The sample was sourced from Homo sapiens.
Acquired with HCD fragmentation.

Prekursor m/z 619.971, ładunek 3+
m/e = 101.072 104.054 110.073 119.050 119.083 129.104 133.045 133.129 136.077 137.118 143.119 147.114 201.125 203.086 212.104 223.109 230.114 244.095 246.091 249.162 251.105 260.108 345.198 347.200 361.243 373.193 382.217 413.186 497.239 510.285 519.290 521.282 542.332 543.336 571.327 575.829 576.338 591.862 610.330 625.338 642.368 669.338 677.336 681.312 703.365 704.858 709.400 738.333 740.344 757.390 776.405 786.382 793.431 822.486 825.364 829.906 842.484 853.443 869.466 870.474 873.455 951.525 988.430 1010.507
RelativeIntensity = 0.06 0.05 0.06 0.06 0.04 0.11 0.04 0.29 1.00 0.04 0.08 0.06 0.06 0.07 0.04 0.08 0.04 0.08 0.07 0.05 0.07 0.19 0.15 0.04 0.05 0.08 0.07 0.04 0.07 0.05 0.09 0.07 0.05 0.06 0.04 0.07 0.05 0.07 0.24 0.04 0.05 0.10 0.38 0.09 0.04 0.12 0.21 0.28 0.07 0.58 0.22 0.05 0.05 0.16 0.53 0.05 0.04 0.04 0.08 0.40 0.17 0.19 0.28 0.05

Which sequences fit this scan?
KASLNGADIYSGC[Carbamidomethyl]C[Carbamidomethyl]TLK, 99%

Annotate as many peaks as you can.
y1-H2O at 129.104 | Imm-C(cam) at 133.045 | Imm-Y at 136.077 | y1 at 147.114 | internal-SL at 201.125 | internal-YS-CO at 223.109 | internal-GAD at 244.095 | internal-YS at 251.105 | y3 at 361.243 | y7++ at 413.186 | y4 at 521.282 | b6 at 571.327 | b7-NH3 at 625.338 | b7 at 642.368 | y5 at 681.312 | y6 at 738.333 | b8 at 757.390 | y7 at 825.364 | a9 at 842.484 | b9-NH3 at 853.443 | b9 at 870.474 | y8 at 988.430

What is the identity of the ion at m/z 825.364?
At m/z 825.364 the ion is y7, which denotes the last 7 residues (SGCCTLK), charge 1+.